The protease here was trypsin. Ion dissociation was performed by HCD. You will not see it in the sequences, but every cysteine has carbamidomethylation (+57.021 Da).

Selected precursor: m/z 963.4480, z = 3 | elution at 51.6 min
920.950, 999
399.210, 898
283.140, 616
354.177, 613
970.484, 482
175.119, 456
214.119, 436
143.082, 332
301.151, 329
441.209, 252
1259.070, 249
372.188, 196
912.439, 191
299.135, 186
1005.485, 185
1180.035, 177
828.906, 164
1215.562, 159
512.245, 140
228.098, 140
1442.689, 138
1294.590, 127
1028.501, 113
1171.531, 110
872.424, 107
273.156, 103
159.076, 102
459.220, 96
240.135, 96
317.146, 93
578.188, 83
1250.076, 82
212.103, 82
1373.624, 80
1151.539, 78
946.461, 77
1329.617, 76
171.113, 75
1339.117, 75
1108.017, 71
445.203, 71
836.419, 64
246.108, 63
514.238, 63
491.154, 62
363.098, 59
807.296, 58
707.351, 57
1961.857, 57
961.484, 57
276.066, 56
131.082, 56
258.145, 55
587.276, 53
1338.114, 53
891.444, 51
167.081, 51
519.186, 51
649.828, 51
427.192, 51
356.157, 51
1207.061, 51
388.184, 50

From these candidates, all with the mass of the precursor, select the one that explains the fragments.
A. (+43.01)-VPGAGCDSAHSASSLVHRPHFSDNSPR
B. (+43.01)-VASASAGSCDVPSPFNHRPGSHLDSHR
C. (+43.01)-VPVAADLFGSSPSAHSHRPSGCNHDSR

Option B, (+43.01)-VASASAGSCDVPSPFNHRPGSHLDSHR.

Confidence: 99%
Fragment assignments:
- y16²⁺, 920.950
- y3, 399.210
- b3-H2O, 283.140
- b4-H2O, 354.177
- y17²⁺, 970.484
- y1, 175.119
- b2, 214.119
- b1, 143.082
- b3, 301.151
- b5-H2O, 441.209
- y23²⁺, 1259.070
- b4, 372.188
- y16-NH3²⁺, 912.439
- y9, 1005.485
- y21²⁺, 1180.035
- y14²⁺, 828.906
- y22²⁺, 1215.562
- b6-H2O, 512.245
- internal SAS-H2O, 228.098
- y24²⁺, 1294.590
- y21-NH3²⁺, 1171.531
- y15²⁺, 872.424
- a3, 273.156
- internal AS, 159.076
- b5, 459.220
- internal ASAS, 317.146
- y23-H2O²⁺, 1250.076
- y26²⁺, 1373.624
- y20²⁺, 1151.539
- y19²⁺, 1108.017
- internal SAS, 246.108
- y4, 514.238
- internal SCD, 363.098
- y17-H2O²⁺, 961.484
- internal CD, 276.066
- internal AS-CO, 131.082
- b7, 587.276
- y25²⁺, 1338.114
- y11²⁺, 649.828